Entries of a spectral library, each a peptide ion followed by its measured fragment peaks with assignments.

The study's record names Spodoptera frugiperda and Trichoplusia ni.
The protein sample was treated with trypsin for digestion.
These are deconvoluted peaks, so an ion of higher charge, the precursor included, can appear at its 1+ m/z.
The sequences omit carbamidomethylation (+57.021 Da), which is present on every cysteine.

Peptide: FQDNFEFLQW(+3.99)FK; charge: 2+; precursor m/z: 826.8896
110.072 4
120.081 100 imm. F
129.066 2
129.102 13 y1-H2O
130.086 9 y1-NH3
133.043 9
136.076 24
146.061 4
147.113 19 y1
165.090 2
165.102 26
174.055 8
175.120 8
183.056 2
183.149 4
187.145 4
207.113 7
211.144 4
215.103 3
215.139 3
217.098 2
227.065 2
227.102 2
227.175 2
229.118 2
230.078 6 int DN
242.081 2
242.151 6 int LQ
244.092 5 int QD
244.166 6
245.077 4
259.108 9 b2-NH3
260.197 5
276.065 9
276.134 11 b2
277.118 5 int FE
294.180 8 y2
308.197 3
314.173 2
341.109 2
347.102 2
347.140 2
358.163 3
375.134 5
377.146 2 int DNF
389.217 2 int FLQ
391.162 5 b3
407.269 2
424.188 2 int FEF
449.217 4
467.229 9 y3-NH3
484.254 7 y3
488.181 2 b4-NH3
504.269 2
510.167 2
585.308 10
594.300 2 y4-H2O
595.294 5 y4-NH3
612.315 5 y4
653.250 2
725.394 5 y5
872.461 7 y6
944.540 3
1044.597 2
ID confidence: good, 90%

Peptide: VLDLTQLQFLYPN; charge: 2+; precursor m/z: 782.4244
110.072 3
116.071 1
120.081 6 imm. F
133.061 8 y1
133.086 1
136.076 14 imm. Y
175.119 3
185.165 4 a2
187.072 2
212.103 2 y2-H2O
213.087 14 y2-NH3
213.160 3 b2
229.118 2 int LD
230.114 100 y2
233.129 2 int YP-CO
233.165 1 int FL-CO
242.150 3 int QL
246.157 2
261.124 3 int YP
261.159 2 int FL
276.134 2 int QF
312.154 2
325.187 1 int LTQ-H2O
328.187 7 b3
332.258 2
343.197 3 int LTQ
353.182 2
370.206 2 int QLQ
372.193 1
389.219 4 int LQF
393.176 9 y3
425.240 2
440.213 1
441.269 2 b4
455.239 2
458.227 1 int DLTQ
462.230 1
471.258 3 int TQLQ
500.255 2
524.308 1 b5-H2O
539.282 1
542.319 1 b5
553.302 2
571.312 3
609.299 2
613.331 1
641.320 1
652.362 3 b6-H2O
670.378 3 b6
684.394 1
795.355 4
804.383 2
912.523 1
924.401 2
1053.452 2
1058.579 1 b9
ID confidence: firm, 99%